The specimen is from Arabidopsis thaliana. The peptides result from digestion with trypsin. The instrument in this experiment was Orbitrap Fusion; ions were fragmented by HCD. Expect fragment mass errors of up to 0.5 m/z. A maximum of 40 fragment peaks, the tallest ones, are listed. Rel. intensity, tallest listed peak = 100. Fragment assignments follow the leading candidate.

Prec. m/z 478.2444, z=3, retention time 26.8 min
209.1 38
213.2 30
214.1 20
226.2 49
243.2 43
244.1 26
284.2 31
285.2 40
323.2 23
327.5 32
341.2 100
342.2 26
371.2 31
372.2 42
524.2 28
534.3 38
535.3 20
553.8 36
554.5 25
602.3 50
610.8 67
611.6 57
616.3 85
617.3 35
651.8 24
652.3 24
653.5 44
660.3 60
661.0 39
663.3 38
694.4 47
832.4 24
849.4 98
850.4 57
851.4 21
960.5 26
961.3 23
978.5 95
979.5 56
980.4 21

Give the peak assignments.
213.2: b_2
284.2: y_2
323.2: y_5-H2O^2+
371.2: y_3
534.3: y_4
553.8: y_8^2+
610.8: y_9^2+
660.3: y_10^2+
663.3: y_5
832.4: y_6-NH3
849.4: y_6
850.4: y_6 M+1
960.5: y_7-H2O
978.5: y_7
979.5: y_7 M+1

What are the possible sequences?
{"IVNKEWEYSHK": "99%"}

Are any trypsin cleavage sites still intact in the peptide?
1 missed: after K4.